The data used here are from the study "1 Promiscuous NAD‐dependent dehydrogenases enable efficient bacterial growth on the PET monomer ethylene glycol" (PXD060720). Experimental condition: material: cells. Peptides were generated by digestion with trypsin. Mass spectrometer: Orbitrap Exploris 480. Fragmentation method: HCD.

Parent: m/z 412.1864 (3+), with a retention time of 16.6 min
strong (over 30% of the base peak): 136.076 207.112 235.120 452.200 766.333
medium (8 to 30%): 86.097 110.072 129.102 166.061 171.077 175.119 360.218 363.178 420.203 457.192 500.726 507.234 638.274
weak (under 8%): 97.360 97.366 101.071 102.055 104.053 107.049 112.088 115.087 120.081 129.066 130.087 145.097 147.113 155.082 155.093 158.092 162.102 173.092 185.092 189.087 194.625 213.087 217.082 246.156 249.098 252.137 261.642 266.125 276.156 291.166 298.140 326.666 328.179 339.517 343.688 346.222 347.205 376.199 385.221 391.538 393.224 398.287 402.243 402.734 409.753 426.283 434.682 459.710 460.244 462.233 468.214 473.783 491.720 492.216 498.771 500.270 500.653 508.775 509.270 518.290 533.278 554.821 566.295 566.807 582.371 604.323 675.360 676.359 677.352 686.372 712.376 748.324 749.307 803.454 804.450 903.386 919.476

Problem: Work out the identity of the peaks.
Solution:
| m/z | ion |
|---|---|
| 136.08 | imm Y |
| 207.11 | a2 |
| 235.12 | internal PH |
| 766.33 | y7 |
| 452.20 | y8++ |
| 110.07 | imm H |
| 500.73 | y9++ |
| 638.27 | y6 |
| 507.23 | y5 |
| 175.12 | y1 |
| 363.18 | y3 |
| 420.20 | y4 |
| 104.05 | imm M |
| 749.31 | y7-NH3 |
| 266.13 | internal HQ |
| 903.39 | y8 |
| 101.07 | imm Q |
| 492.22 | y9-NH3++ |
| 748.32 | y7-H2O |
| 491.72 | y9-H2O++ |
| 158.09 | y1-NH3 |
| 112.09 | imm R-NH3 |

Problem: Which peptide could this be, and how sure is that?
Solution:
- AYPHQMSGGMR 0.99
Looks chimeric with: RGLVVGHVQSGK (3+), giving y1 147.11, y3 291.17, b4 426.28, y5 518.29, b6 582.37, y7 712.38